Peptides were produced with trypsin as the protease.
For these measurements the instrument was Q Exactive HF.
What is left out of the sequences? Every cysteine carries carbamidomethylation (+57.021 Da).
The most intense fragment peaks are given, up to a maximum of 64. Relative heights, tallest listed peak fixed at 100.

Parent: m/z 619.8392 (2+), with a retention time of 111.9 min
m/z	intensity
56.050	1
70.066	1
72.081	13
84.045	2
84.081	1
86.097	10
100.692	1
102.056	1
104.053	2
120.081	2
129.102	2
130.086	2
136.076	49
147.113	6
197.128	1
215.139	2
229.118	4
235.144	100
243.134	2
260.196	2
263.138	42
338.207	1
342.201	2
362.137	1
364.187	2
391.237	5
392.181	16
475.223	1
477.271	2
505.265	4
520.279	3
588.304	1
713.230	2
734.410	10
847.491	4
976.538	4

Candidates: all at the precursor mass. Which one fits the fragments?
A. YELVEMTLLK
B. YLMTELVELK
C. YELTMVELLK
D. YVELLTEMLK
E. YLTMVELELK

The answer is D. Per candidate, the matched b and y ions number 4 for A, 2 for B, 2 for C, 10 for D and 2 for E.

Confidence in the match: 99%
Peaks accounted for: 72.081 [imm(V)] | 84.045 [imm(E-H2O)] | 84.081 [imm(K-NH3)] | 86.097 [imm(L/I)] | 102.056 [imm(E)] | 104.053 [imm(M)] | 129.102 [y1-H2O] | 130.086 [y1-NH3] | 136.076 [imm(Y)] | 147.113 [y1] | 197.128 [internal-LT-H2O] | 215.139 [internal-LT] | 229.118 [internal-VE] | 235.144 [a2] | 243.134 [internal-EL] | 260.196 [y2] | 263.138 [b2] | 342.201 [internal-VEL] | 362.137 [internal-TEM] | 364.187 [a3] | 391.237 [y3] | 392.181 [b3] | 475.223 [internal-LTEM] | 477.271 [a4] | 505.265 [b4] | 520.279 [y4] | 734.410 [y6] | 847.491 [y7] | 976.538 [y8]